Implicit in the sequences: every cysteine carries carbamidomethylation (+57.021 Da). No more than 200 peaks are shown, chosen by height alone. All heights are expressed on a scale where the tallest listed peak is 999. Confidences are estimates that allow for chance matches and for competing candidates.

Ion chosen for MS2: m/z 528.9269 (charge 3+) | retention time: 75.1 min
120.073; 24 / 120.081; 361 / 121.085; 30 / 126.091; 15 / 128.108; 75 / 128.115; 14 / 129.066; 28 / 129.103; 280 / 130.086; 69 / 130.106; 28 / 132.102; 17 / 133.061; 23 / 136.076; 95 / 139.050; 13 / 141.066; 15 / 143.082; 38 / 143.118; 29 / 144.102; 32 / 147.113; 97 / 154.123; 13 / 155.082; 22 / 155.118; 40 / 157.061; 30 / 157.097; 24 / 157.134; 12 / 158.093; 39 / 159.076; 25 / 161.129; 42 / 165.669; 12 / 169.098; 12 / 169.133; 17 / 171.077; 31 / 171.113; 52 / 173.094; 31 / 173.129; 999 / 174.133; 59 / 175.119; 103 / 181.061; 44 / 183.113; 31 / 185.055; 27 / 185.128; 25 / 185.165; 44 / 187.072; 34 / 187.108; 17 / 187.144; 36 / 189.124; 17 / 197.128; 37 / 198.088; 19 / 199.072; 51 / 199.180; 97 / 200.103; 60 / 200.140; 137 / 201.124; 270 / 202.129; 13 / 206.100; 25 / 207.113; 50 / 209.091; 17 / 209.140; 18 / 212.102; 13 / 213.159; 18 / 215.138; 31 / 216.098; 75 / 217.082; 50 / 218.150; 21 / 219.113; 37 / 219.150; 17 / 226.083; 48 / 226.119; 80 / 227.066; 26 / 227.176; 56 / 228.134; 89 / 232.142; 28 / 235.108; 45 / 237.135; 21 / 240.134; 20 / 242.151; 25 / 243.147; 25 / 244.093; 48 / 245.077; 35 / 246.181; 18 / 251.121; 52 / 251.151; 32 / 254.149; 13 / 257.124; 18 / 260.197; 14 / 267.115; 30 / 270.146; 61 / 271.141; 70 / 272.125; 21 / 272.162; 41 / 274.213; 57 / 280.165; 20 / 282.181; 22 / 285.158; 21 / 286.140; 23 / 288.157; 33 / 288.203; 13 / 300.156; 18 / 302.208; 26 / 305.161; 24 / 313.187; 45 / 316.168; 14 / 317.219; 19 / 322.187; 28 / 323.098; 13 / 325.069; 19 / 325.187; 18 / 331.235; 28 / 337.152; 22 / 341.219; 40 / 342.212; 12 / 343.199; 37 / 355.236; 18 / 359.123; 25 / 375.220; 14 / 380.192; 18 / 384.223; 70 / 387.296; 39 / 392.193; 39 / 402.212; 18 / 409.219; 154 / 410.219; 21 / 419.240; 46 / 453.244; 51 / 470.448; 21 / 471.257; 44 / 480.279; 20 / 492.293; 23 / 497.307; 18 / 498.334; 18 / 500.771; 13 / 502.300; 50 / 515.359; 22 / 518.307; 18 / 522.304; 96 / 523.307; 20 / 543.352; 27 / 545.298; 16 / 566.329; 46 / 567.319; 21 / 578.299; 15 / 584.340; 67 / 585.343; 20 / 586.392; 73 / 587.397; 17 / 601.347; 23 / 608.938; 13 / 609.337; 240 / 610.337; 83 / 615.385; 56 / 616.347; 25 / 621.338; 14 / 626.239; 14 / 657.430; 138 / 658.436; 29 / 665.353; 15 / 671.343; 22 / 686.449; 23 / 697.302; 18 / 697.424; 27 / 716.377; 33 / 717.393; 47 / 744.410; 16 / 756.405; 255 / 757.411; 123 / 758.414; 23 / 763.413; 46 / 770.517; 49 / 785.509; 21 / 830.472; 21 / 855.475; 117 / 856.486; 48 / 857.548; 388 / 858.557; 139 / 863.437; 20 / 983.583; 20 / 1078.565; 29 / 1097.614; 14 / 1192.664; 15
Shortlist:
#1 NEDENKVFSISFR, 99%
Mods: none
Chemical formula: C69H105N19O24
Theoretical neutral mass: 1583.7580 Da
Precursor error: +0.6 ppm
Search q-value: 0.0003
Neutral mass: 1583.759 Da
Assigned peaks:
120.081,imm(F)
756.405,y(6)
609.337,y(5)
409.219,y(3)
757.411,y(6) iso1
855.475,y(7)
175.119,y(1)
522.304,y(4)
610.337,y(5) iso1
216.098,a(2)
270.146,int. SIS-H2O
226.083,b(2)-H2O
244.093,b(2)
471.257,int. ENKV
158.093,y(1)-NH3
392.193,y(3)-NH3
288.157,int. SIS
121.085,imm(F) iso1
322.187,y(2)
227.066,b(2)-NH3
359.123,b(3)
305.161,y(2)-NH3
758.414,y(6) iso2
671.343,y(11)^2
410.219,y(3) iso1
523.307,y(4) iso1
1097.614,y(9)
342.212,int. NKV

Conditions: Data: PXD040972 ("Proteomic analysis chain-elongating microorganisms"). Sample conditions: organism: Clostridium kluyveri-dominated enrichment culture; material: cell pellet; medium: mineral medium. Proteins were subjected to digestion with trypsin. MS/MS on Q Exactive, fragmentation by HCD.